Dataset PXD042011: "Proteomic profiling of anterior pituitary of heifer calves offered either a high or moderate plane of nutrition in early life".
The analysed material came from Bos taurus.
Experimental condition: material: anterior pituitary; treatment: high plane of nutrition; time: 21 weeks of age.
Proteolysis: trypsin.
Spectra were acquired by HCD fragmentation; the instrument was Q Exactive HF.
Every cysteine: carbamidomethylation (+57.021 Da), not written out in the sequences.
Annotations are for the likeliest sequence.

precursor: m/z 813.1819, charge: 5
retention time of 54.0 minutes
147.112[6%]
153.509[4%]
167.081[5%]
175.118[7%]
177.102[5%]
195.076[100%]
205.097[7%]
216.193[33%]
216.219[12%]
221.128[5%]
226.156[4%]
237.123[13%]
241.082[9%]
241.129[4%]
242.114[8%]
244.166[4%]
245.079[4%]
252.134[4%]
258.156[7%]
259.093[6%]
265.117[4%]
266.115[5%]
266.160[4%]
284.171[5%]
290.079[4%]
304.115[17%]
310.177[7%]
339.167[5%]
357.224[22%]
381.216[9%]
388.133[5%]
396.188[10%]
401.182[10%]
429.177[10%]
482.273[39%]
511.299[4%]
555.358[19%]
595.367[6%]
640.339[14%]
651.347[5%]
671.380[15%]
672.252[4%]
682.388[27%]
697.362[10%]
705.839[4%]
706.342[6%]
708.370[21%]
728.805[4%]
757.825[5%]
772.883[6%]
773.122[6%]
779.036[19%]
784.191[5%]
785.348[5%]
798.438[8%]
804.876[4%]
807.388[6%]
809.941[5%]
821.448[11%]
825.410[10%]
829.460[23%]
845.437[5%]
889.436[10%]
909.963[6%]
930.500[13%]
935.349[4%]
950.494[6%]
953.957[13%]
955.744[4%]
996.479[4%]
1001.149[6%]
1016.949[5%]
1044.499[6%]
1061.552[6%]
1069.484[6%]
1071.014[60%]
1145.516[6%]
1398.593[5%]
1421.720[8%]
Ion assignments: {"y1 +R": 175.12, "y5": 555.36, "y7 +QD": 798.44, "y14++": 809.94, "y16++ +EA": 909.96, "b2 +TR": 258.16, "b3 +V": 357.22, "b5 +PG": 511.30, "b6 +E": 640.34, "b7 +G": 697.36, "b8 +Q": 825.41, "b10 +ED": 1069.48, "b13++ +EEE": 728.81, "y17-H2O++": 950.49, "b2-NH3": 241.13}
Leading candidate: TRVPGEGQEDEEEEEEEATVEAPKPDHFVQDPAVLR
Certainty: strong
Chemical formula: C172H265N47O67
Calculated monoisotopic mass: 4060.8774 Da
Mass error: -1.1 ppm
Matched intensity: 16%
Cleavages seen: 13 of 35
Observed mass: 4060.873 Da